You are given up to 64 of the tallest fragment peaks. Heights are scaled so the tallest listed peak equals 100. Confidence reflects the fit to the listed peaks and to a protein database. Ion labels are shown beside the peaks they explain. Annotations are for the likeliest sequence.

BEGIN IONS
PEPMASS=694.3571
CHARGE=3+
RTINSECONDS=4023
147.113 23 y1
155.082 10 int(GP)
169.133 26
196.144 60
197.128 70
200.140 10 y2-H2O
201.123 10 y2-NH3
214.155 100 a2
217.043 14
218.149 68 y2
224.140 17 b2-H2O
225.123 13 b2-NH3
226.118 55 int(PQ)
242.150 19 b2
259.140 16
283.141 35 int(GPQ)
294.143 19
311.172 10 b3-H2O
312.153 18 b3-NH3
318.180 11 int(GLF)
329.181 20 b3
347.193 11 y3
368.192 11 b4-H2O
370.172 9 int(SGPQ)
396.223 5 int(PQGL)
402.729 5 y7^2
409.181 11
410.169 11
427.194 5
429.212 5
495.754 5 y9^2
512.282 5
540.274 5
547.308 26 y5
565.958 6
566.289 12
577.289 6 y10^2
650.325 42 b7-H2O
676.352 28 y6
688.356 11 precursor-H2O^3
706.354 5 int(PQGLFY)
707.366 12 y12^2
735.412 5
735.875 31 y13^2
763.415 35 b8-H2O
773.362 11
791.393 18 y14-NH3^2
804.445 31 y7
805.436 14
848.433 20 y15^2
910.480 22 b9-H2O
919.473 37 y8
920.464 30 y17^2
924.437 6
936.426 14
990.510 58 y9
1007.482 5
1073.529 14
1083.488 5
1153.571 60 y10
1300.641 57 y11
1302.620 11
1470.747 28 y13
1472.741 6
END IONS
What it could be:
  QISGPQGLFYADKESLEAK (confidence 0.99)
PTMs: none | Theoretical neutral mass: 2080.0477 Da | Cleavages seen: 15 of 18 | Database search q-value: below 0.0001 | Protein match: NADH oxidase (Q54453) | Protein positions: 53-71 | Species: Streptococcus mutans | Observed mass: 2080.049 Da | Stretches of unproven order: Q1-I2, P5-Q6, S15-L16

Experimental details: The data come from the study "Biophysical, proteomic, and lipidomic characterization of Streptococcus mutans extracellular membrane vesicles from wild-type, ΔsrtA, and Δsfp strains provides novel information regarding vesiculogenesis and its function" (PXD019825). The sample analysed here came from Streptococcus mutans serotype C. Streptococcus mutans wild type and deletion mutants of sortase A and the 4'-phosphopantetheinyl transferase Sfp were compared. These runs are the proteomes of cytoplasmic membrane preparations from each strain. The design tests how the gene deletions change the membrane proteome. Digestion of the proteins employed trypsin. Run on Q Exactive HF.